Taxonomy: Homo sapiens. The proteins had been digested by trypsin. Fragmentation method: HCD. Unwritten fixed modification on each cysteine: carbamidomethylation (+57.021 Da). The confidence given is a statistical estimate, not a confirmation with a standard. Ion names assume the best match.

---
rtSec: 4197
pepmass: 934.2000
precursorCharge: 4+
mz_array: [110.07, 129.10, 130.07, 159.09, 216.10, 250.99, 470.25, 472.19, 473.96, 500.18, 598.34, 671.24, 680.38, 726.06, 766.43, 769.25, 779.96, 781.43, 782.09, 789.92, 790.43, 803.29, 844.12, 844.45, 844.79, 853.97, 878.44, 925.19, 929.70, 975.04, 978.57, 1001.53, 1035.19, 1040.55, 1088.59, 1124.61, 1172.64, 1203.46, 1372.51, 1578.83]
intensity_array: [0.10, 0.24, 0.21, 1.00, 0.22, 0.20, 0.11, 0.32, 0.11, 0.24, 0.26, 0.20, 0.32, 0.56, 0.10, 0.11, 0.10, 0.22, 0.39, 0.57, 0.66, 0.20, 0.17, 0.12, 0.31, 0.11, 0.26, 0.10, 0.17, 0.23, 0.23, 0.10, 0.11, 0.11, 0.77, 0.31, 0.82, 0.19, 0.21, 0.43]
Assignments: 680.38 = y6; 978.57 = y9; 1578.83 = y14; 789.92 = y14 2+; 853.97 = y15 2+; 1088.59 = y19 2+; 726.06 = y19 3+; 1172.64 = y21 2+; 782.09 = y21 3+; 844.12 = y22 3+; 216.10 = b2; 803.29 = b7; 1203.46 = b11; 129.10 = y1-H2O; 500.18 = b4-NH3; 671.24 = b6-NH3; 1372.51 = b12-NH3; 929.70 = parent-NH3 4+; 470.25 = int PMLQ; 598.34 = int PMLQK; 110.07 = Imm-H; 159.09 = Imm-W; 790.43 = y14 2+ isotope
Assignment: QSDWNGDLDGDWPAPMLQKPPYQDGLKPEGIHK picked at isotope +1
Reliability: 0.65
Other candidates: QSDWN[+0.9840]GDLDGDWPAPMLQKPPYQDGLKPEGIHK (0.20); none of these (0.15)
Species: Homo sapiens
Neutral mass: 3732.771 Da (M+1 peak)